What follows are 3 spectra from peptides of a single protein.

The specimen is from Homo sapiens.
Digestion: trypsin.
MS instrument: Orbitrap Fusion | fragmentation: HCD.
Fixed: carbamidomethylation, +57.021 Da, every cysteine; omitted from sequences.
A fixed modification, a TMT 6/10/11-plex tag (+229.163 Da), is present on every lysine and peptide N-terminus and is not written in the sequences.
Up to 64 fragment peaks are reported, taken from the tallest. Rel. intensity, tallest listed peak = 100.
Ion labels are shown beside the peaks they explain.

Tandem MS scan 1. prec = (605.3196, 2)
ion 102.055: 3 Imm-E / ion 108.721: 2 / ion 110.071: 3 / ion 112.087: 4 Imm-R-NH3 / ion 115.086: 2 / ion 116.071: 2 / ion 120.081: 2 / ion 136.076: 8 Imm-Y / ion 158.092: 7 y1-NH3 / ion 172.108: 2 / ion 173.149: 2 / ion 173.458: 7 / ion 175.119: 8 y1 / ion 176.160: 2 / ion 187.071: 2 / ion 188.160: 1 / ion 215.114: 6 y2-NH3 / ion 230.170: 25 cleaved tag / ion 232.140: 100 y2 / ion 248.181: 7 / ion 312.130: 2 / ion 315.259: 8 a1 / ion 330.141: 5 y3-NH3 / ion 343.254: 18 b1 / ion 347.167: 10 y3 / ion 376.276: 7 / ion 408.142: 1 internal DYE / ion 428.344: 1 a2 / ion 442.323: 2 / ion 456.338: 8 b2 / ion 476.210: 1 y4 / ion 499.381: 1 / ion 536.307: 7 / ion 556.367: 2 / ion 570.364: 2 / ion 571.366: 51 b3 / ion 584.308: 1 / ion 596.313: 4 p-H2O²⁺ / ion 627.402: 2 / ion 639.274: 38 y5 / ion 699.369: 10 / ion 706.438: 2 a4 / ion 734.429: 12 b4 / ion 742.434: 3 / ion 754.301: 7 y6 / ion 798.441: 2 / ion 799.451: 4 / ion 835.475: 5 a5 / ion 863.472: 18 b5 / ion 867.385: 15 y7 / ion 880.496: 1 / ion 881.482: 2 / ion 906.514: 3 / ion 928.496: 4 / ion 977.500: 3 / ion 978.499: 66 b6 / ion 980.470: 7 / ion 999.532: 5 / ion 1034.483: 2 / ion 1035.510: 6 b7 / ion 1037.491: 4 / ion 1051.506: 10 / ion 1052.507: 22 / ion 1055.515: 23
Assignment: LLDYEDGR, secure

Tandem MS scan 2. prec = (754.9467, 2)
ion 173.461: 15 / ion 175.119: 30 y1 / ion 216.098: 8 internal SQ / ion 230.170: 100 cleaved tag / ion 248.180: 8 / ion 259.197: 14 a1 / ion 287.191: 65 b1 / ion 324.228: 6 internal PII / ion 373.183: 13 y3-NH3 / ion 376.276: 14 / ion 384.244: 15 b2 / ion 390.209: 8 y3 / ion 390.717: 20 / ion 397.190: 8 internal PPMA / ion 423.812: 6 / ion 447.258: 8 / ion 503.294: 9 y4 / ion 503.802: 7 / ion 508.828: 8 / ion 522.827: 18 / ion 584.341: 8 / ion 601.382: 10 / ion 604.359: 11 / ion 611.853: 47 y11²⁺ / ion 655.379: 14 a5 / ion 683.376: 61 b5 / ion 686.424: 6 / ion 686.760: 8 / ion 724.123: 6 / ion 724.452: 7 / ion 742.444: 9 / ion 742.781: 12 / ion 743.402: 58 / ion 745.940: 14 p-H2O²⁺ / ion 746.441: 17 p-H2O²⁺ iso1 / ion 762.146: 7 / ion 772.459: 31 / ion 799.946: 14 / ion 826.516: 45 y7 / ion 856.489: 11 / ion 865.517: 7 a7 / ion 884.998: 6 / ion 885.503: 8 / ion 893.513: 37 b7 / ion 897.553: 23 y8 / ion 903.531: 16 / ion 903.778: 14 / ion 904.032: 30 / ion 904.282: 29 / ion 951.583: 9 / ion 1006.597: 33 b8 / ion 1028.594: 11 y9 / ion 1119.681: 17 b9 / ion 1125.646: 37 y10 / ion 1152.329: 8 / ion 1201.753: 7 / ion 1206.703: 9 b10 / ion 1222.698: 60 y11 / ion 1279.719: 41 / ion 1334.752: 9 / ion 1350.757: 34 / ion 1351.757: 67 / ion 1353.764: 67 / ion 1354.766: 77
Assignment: GPPMAPIIISQR, secure

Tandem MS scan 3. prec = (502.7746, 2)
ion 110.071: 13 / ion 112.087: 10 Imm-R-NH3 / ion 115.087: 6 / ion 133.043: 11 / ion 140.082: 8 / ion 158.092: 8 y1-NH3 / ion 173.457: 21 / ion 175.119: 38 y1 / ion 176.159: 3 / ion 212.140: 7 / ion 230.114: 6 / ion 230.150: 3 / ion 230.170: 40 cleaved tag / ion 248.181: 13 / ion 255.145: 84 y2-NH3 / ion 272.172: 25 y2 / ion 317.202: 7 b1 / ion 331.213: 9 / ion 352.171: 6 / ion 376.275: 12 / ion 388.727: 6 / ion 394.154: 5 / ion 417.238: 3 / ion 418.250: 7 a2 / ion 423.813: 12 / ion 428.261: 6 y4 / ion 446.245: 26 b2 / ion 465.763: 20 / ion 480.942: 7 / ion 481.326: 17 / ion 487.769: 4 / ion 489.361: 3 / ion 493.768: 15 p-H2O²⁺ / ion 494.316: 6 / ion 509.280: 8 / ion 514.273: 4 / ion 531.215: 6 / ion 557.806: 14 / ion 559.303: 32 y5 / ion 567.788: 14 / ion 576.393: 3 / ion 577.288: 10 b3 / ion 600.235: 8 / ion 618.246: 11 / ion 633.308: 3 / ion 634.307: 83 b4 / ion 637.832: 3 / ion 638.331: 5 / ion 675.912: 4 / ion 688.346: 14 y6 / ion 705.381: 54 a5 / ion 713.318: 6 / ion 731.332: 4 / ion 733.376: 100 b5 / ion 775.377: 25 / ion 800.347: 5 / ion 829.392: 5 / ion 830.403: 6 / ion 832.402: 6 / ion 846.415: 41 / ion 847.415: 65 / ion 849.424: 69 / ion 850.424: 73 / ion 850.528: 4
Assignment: SEMGVPR, secure

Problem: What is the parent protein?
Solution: Testis-expressed basic protein 1 (TSBP1, Q5SRN2).

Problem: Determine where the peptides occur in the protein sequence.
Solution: LLDYEDGR (48-55), GPPMAPIIISQR (180-191), SEMGVPR (371-377).

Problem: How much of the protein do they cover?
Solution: Coverage = 27/563 residues = 5%.